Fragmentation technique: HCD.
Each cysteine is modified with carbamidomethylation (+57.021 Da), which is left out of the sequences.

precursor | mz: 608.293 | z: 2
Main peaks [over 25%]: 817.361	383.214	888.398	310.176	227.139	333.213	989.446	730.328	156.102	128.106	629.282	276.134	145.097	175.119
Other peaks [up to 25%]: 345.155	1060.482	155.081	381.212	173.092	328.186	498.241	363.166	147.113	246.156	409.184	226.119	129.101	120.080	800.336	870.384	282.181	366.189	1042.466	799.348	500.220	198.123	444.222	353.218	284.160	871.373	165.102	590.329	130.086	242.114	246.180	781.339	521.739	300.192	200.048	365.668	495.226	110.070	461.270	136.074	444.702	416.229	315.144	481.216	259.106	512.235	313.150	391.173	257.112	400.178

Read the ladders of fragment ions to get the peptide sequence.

From precursor m/z 608.293 and charge 2+, the neutral mass comes to 1214.571 Da.

y ions: C-terminus first, starting mass water plus a proton (19.018):
y1 175.119: +156.101 = R
y2 246.156: +71.037 = A
y3 383.214: +137.058 = H
y4 498.241: +115.027 = D
y5 629.282: +131.041 = M
y6 730.328: +101.046 = T
y7 817.361: +87.033 = S
y8 888.398: +71.037 = A
y9 989.446: +101.048 = T
y10 1060.482: +71.036 = A
From the final y ion to the full peptide (MH+): 155.10 = L/I with the terminal +42.01

Take a proton (1.007) as the start and read the b series from the N-terminus:
b1 156.102: +155.095 = L/I with the terminal +42.01
b2 227.139: +71.037 = A
b3 328.186: +101.047 = T

So the match is [Acetyl]-LATASTMDHAR, and its mass works out to 1214.571 Da. The mass differences alone cannot distinguish L from I.

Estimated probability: 99%
Interpreted peaks:
y1 175.119
y2 246.156
y3 383.214
y4 498.241
y5 629.282
y5²⁺ 315.144
y6 730.328
y6²⁺ 365.668
y7 817.361
y7²⁺ 409.184
y8 888.398
y8²⁺ 444.702
y9 989.446
y9²⁺ 495.226
y10 1060.482
b1 156.102
b2 227.139
b3 328.186
y3-NH3 366.189
y4-NH3 481.216
y7-H2O 799.348
y7-NH3 800.336
y7-H2O²⁺ 400.178
y8-H2O 870.384
y8-NH3 871.373
y10-H2O 1042.466
y10-H2O²⁺ 521.739
b3-H2O 310.176
b4-H2O 381.212
b10-H2O²⁺ 512.235
a1 128.106
a3 300.192
internal AT-CO 145.097
internal AT-H2O 155.081
internal AT 173.092
Imm-H 110.070